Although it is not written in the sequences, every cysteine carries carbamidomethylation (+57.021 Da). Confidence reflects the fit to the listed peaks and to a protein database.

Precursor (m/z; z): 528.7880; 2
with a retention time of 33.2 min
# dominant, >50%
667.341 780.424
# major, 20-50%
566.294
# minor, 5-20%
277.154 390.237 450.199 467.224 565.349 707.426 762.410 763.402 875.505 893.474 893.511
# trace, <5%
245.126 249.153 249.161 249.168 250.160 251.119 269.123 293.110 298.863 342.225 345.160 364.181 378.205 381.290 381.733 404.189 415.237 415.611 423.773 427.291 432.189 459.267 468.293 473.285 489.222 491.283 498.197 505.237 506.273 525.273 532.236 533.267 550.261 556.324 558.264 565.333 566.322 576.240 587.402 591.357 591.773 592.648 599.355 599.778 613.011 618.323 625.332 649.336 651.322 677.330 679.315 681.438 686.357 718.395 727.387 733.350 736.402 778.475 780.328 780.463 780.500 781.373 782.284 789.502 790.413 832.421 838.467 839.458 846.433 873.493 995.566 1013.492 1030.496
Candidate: YILTVYER (very high, 99%)
PTMs: none
Chemical formula: C50H77N11O14
Calculated monoisotopic mass: 1055.5651 Da
Protein match: Homoserine kinase (thrB, B8H4W6)
Residues: 48-55
Neutral mass: 1055.561 Da
Order not fixed by the main ion series: Y6-R8
Explained peaks:
mz,ion
467.224,y3 +YER
566.294,y4 +V
667.341,y5 +T
780.424,y6 +L
893.511,y7 +I
277.154,b2 +YI
390.237,b3 +L
491.283,b4 +T
450.199,y3-NH3
649.336,y5-H2O
762.410,y6-H2O
763.402,y6-NH3
875.505,y7-H2O
249.161,a2
427.291,ILTV internal

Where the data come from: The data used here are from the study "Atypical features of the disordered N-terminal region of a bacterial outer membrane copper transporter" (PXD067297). Sampled organism(s): Caulobacter vibrioides NA1000. Conditions of this sample: strain: NA1000; medium: PYE. Digestion of the proteins employed trypsin. The experiment used timsTOF Pro as its mass spectrometer.